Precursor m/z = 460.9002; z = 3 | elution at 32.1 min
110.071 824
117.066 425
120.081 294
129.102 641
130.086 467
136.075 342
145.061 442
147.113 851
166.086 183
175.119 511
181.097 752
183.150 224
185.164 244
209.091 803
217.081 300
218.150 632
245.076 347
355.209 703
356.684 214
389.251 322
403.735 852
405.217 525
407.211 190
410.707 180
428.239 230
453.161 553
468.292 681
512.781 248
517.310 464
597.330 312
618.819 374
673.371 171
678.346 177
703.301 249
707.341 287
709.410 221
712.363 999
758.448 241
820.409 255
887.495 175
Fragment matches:
- y1 +R, 175.119
- y3 +TI, 389.251
- y4 +Q, 517.310
- y6 +LQ, 758.448
- y7 +E, 887.495
- y8^2 +H, 512.781
- y10^2 +PD, 618.819
- b2 +GS, 145.061
- a2, 117.066
- imm. H, 110.071
Peptide: GSPDHELQQTIR
ID confidence: confident, 99%
Molecular formula: C57H93N19O21
Calculated monoisotopic mass: 1379.6793 Da
Error: -0.4 ppm
Matched intensity: 24%
Bond coverage: 7 of 11
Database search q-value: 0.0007
Source protein: Membrane-associated guanylate kinase, WW and PDZ domain-containing protein 1 (Magi1, Q4L1J4)
Organism: Rattus norvegicus
Residues whose order the peaks leave open: G1-S2, P3-D4, L7-Q8, T10-I11

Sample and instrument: The analysed material came from Rattus norvegicus. Experimental condition: strain: BXH6 recombinant inbred; material: liver; genotype: Tuft1 nonsense mutant. Enzyme: trypsin. The instrument in this experiment was Orbitrap Exploris 480; ions were fragmented by HCD.